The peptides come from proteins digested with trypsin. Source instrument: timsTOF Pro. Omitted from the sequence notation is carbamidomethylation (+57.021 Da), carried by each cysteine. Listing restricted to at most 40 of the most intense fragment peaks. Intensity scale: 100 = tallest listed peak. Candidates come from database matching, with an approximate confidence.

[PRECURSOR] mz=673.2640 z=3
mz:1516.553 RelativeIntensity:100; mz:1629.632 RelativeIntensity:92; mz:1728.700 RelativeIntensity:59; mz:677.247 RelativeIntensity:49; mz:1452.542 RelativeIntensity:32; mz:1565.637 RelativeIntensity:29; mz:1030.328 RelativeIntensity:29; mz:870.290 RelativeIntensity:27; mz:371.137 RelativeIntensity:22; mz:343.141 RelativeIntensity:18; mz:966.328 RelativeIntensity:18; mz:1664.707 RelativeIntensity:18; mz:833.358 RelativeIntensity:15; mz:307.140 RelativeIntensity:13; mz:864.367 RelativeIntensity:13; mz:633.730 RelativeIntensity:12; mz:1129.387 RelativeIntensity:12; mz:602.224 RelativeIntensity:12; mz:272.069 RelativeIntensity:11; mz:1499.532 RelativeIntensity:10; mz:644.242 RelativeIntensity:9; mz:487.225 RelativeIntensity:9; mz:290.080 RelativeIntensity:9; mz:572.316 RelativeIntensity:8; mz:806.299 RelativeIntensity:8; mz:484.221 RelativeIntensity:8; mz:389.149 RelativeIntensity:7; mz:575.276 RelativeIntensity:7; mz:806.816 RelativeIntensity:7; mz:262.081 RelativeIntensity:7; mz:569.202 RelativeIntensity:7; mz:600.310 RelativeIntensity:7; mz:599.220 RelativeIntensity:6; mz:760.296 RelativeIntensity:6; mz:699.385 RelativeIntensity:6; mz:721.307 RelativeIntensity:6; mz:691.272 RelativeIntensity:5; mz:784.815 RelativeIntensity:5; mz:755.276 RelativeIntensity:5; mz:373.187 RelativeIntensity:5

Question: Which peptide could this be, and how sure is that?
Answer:
#1 ECVLYSHVCDGEM(ox)DCK (0.99)

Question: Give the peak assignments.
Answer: {"307.140": "y2", "569.202": "y4", "755.276": "y6", "870.290": "y7", "1030.328": "y8", "1129.387": "y9", "633.730": "y10^2", "677.247": "y11^2", "1516.553": "y12", "1629.632": "y13", "1728.700": "y14", "290.080": "b2", "389.149": "b3", "691.272": "y6-CH4SO", "806.299": "y7-CH4SO", "966.328": "y8-CH4SO", "1452.542": "y12-CH4SO", "1499.532": "y12-NH3", "1565.637": "y13-CH4SO", "806.816": "y13-NH3^2", "1664.707": "y14-CH4SO", "272.069": "b2-H2O", "371.137": "b3-H2O", "484.221": "b4-H2O", "262.081": "a2", "373.187": "CVL internal"}

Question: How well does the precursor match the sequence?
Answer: Calculated m/z 673.2635 implies an error of +0.8 ppm.

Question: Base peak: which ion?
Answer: m/z 1516.553 is assigned as y12, that is, the last 12 residues (YSHVCDGEMDCK), charge 1+.

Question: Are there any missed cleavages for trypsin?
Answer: None were missed.

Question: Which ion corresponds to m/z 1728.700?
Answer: The annotation at m/z 1728.700 is y14, which stands for the last 14 residues (VLYSHVCDGEMDCK), charge 1+.